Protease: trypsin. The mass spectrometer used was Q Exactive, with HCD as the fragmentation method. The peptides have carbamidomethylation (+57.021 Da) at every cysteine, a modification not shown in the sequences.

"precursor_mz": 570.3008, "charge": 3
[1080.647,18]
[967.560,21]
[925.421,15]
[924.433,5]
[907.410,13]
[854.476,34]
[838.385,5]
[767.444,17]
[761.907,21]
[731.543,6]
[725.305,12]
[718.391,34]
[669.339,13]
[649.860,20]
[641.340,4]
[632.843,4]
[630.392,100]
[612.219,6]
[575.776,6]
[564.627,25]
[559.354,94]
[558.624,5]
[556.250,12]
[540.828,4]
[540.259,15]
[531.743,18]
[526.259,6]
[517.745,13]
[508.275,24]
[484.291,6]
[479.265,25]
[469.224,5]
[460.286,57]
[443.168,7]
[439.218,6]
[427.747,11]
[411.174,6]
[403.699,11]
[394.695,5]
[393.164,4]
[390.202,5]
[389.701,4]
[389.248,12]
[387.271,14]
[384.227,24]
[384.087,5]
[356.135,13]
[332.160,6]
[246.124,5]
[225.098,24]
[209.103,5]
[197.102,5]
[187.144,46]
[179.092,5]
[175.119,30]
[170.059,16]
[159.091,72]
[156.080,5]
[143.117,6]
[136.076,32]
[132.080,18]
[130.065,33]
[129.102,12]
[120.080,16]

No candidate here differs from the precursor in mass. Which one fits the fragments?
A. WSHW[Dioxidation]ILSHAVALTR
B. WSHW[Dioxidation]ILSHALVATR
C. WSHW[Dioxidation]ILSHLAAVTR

Answer: A
Compare the matched b and y ions: 19 for A, 17 for B and 15 for C.

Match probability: 90%
Labelled peaks: 175.12 [y1], 389.25 [y3], 460.29 [y4], 559.35 [y5], 630.39 [y6], 767.44 [y7], 384.23 [y7++], 854.48 [y8], 427.75 [y8++], 967.56 [y9], 484.29 [y9++], 1080.65 [y10], 540.83 [y10++], 649.86 [y11++], 718.39 [y12++], 479.27 [y12+++], 761.91 [y13++], 508.28 [y13+++], 411.17 [b3], 540.26 [b8++], 575.78 [b9++], 641.34 [y11-NH3++], 393.16 [b3-H2O], 924.43 [b7-H2O], 246.12 [a2], 564.63 [prec-NH3+++], 197.10 [internal SH-CO], 209.10 [internal HA], 225.10 [internal SH], 332.16 [internal W[Dioxidation]I], 356.14 [internal HW[Dioxidation]], 443.17 [internal SHW[Dioxidation]], 556.25 [internal SHW[Dioxidation]I], 159.09 [immonium W]